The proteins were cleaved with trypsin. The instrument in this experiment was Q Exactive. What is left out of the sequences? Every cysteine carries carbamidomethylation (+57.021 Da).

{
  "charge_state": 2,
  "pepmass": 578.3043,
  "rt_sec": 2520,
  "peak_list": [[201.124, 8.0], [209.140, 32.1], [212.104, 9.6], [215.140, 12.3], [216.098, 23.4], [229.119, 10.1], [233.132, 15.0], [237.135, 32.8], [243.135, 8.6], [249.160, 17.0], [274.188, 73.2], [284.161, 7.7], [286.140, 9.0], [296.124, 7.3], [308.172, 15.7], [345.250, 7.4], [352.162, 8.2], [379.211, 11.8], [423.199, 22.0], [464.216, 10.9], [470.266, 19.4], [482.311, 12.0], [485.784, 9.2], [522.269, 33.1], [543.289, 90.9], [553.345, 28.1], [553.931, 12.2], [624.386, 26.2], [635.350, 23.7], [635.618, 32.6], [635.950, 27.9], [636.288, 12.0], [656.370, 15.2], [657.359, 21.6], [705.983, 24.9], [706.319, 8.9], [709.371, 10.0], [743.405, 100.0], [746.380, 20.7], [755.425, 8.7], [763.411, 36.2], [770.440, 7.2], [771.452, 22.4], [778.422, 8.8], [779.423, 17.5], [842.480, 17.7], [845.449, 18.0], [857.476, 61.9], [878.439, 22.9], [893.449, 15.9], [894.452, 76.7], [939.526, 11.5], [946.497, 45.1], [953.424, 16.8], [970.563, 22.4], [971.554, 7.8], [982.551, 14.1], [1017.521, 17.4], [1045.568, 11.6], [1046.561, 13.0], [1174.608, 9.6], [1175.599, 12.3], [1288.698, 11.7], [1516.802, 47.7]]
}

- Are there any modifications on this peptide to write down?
  No modifications to list.

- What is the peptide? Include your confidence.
  ESPVSLPGDVR 99%

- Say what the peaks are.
  y2+	274.188
int. SPV	284.161
a3+	286.140
b3-H2O+	296.124
y9++	470.266
y5+	543.289
y6+	656.370
y7+	743.405
y8+	842.480
y9+	939.526
Further peaks fit a co-eluting peptide: SQVELEVTVNKDDVR, charge 3, m/z 577.64; its peaks: b2+ 216.098, y6+ 746.380, y7+ 845.449, y8+ 946.497, y9+ 1045.568, y10+ 1174.608